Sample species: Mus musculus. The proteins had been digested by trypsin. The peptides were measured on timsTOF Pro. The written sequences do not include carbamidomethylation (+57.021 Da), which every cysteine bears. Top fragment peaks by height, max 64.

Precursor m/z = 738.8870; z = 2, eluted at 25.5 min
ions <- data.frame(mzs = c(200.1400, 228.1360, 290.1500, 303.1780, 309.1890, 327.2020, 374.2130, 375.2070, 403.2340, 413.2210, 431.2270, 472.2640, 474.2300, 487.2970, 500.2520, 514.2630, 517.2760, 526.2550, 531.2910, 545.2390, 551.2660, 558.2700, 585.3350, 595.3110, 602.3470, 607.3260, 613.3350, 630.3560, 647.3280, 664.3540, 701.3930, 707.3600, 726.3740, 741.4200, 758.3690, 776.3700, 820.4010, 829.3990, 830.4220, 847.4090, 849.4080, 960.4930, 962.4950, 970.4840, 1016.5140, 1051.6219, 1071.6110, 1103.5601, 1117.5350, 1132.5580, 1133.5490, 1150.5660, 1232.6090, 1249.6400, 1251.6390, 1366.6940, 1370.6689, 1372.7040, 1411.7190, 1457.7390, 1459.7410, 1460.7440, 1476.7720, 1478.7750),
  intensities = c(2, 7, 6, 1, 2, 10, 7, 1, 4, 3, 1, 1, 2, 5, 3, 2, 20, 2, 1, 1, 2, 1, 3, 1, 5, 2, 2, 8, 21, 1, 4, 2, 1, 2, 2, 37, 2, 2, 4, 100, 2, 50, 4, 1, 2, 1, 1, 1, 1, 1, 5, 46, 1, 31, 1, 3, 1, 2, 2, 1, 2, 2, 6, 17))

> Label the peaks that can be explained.
* 303.1780 = y(2) +QR
* 374.2130 = y(3) +A
* 487.2970 = y(4) +I
* 647.3280 = y(5) +C
* 776.3700 = y(6) +E
* 847.4090 = y(7) +A
* 960.4930 = y(8) +I
* 1150.5660 = y(9) +W(+3.99)
* 1249.6400 = y(10) +V
* 228.1360 = b(2) +NI
* 327.2020 = b(3) +V
* 517.2760 = b(4) +W(+3.99)
* 630.3560 = b(5) +I
* 701.3930 = b(6) +A
* 1103.5601 = b(9) +ECI
* 758.3690 = y(6)-H2O
* 829.3990 = y(7)-H2O
* 1132.5580 = y(9)-H2O
* 1133.5490 = y(9)-NH3
* 1232.6090 = y(10)-NH3
* 309.1890 = b(3)-H2O
* 500.2520 = b(4)-NH3
* 613.3350 = b(5)-NH3
* 200.1400 = a(2)
* 290.1500 = int(VW(+3.99))
* 403.2340 = int(IVW(+3.99))

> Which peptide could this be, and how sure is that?
1. NIVW(+3.99)IAECIAQR, probability 90%